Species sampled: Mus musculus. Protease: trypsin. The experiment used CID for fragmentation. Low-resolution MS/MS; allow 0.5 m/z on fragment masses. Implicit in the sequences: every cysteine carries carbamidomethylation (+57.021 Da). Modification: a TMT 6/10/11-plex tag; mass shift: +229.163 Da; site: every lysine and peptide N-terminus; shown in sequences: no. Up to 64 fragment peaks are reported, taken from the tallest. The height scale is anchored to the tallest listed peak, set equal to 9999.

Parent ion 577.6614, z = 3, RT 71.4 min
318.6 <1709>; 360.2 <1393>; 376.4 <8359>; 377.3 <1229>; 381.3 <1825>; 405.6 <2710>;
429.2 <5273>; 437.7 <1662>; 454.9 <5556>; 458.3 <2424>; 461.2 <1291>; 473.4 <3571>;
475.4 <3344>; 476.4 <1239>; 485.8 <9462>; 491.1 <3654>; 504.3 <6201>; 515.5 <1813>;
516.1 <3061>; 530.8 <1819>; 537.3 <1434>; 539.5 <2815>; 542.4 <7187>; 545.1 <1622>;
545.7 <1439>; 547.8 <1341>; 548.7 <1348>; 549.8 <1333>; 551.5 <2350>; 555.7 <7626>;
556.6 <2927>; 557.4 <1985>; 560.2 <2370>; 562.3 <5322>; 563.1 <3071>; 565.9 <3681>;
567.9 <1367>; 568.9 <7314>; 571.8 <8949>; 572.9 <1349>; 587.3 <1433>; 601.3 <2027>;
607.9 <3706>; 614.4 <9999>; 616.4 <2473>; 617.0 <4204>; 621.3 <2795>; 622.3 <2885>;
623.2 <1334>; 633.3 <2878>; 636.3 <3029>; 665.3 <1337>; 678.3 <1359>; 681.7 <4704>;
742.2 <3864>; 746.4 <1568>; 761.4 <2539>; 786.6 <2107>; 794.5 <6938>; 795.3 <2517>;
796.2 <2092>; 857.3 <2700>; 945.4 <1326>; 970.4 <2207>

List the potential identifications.
DIEAQALQEQK - 99%

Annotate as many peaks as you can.
614.4 -> b9²⁺, 485.8 -> b7²⁺, 571.8 -> precursor-H2O³⁺, 376.4 -> y1, 504.3 -> y2, 429.2 -> b6²⁺, 473.4 -> y6²⁺, 633.3 -> y3, 761.4 -> y4, 458.3 -> b2, 970.4 -> b7, 786.6 -> b5, 381.3 -> y4²⁺, 437.7 -> y5²⁺, 537.3 -> y7²⁺, 587.3 -> b3, 678.3 -> b10²⁺, 945.4 -> y6, 377.3 -> y1 isotope

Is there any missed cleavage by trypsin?
No, none.